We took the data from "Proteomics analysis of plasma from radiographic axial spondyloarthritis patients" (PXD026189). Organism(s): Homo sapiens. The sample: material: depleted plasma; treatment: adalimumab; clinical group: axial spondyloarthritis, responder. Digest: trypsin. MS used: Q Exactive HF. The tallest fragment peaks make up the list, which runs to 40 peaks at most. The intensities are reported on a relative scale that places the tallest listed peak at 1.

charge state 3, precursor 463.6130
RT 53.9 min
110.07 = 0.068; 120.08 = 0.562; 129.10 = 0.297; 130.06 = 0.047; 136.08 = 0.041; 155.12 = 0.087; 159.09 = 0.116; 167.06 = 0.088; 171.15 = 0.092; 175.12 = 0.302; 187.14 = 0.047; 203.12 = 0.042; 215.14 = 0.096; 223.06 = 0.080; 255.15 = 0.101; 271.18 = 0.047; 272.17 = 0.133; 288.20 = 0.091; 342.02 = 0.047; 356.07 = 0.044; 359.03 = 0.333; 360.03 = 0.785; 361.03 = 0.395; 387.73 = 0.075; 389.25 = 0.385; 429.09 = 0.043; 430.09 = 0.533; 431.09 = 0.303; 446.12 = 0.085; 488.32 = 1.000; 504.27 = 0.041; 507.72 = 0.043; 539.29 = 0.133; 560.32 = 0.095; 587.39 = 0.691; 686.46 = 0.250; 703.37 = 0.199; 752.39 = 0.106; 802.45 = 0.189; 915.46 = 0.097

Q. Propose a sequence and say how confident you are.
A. LEKGFQVVVTLR
Confidence in the match: 99%

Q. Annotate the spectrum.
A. 120.08 immonium F | 175.12 y1 | 215.14 a2 | 271.18 y2-NH3 | 288.20 y2 | 389.25 y3 | 488.32 y4 | 587.39 y5 | 686.46 y6 | 703.37 b6 | 802.45 b7

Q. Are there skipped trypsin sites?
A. The enzyme failed to cut after K3, giving a count of 1.

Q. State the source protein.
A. Complement C1s subcomponent (C1S, P09871), residues 208 to 219.